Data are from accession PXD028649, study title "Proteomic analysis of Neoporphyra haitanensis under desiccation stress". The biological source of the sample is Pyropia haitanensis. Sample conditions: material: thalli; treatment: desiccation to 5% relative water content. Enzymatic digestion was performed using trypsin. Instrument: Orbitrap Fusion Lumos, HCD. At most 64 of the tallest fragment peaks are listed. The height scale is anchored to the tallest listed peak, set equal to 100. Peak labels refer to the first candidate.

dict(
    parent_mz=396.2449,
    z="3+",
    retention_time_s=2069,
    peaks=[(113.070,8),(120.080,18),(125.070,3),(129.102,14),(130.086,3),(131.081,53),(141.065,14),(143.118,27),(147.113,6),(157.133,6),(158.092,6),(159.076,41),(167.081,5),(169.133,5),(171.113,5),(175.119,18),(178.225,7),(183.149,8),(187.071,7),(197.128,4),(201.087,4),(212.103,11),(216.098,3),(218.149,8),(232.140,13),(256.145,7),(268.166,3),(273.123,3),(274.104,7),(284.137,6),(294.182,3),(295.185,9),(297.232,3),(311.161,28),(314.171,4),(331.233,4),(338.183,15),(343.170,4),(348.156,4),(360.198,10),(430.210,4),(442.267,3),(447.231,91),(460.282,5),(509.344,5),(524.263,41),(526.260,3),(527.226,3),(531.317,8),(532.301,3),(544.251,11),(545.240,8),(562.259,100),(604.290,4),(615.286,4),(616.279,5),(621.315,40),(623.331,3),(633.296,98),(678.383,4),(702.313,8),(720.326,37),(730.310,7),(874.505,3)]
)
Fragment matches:
147.11 → y1
218.15 → y2
331.23 → y3
460.28 → y4
531.32 → y5
678.38 → y6
874.51 → y8
509.34 → b5
129.10 → y1-18
130.09 → y1-17
442.27 → y4-18
197.13 → b4-17^2
157.13 → a2
120.08 → immonium F
Potential peptides:
- ALKPVFAELAK, probability 90%
Elemental formula: C57H95N13O14 | Monoisotopic mass: 1185.7121 Da | Error: +0.6 ppm | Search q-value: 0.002 | Observed mass: 1185.713 Da